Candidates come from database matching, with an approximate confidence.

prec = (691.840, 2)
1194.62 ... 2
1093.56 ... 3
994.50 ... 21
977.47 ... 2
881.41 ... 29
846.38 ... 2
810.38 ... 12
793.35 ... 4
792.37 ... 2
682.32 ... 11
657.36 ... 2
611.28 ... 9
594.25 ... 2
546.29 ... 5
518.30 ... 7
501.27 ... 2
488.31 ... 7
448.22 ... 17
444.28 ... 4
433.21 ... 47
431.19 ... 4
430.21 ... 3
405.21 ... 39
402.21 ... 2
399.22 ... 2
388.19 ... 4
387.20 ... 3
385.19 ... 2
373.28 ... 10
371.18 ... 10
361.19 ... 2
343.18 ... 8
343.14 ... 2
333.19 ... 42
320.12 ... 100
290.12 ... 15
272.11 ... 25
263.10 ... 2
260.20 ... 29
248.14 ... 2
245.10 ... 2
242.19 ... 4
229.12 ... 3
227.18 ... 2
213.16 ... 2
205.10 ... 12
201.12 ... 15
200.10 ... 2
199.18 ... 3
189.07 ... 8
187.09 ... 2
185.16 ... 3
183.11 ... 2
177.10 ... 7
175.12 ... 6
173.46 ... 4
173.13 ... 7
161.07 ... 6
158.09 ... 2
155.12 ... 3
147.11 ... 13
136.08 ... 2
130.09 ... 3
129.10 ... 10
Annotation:
- 136.08: immonium Y
- 158.09: y1-NH3+
- 161.07: a2+
- 175.12: y1+
- 189.07: b2+
- 272.11: b3-H2O+
- 290.12: b3+
- 333.19: y3+
- 371.18: b4-H2O+
- 430.21: y4-H2O+
- 431.19: y4-NH3+
- 448.22: y4+
- 594.25: y5-NH3+
- 611.28: y5+
- 682.32: y6+
- 792.37: y7-H2O+
- 793.35: y7-NH3+
- 810.38: y7+
- 881.41: y8+
- 977.47: y9-NH3+
- 994.50: y9+
- 1093.56: y10+
- 1194.62: y11+
Proposed peptide: GMTVLAQAYN[Deamidated]GTR
Probability correct: 99%
Mods: deamidation on N10; Formula: C58H95N17O20S; Monoisotopic mass: 1381.6660 Da; Matched intensity: 38%; Backbone bonds with an ion: 10 of 12; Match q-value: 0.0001; Protein: Sialic acid-binding periplasmic protein SiaP (siaP, D5RBC6); Protein positions: 137-149; Species: Fusobacterium nucleatum; Measured neutral mass: 1381.665 Da; Stretches of unproven order: G1-M2, G11-T12

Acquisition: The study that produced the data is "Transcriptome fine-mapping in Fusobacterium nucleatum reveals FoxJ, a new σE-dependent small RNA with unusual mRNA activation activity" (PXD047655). In terms of species, the sample is from Fusobacterium nucleatum subsp. nucleatum ATCC 23726. The sample: strain: ATCC 23726; material: cells; genome: NZ_CP028109.1. Enzyme used for proteolysis: trypsin. Fragmentation: HCD; instrument: Orbitrap Fusion.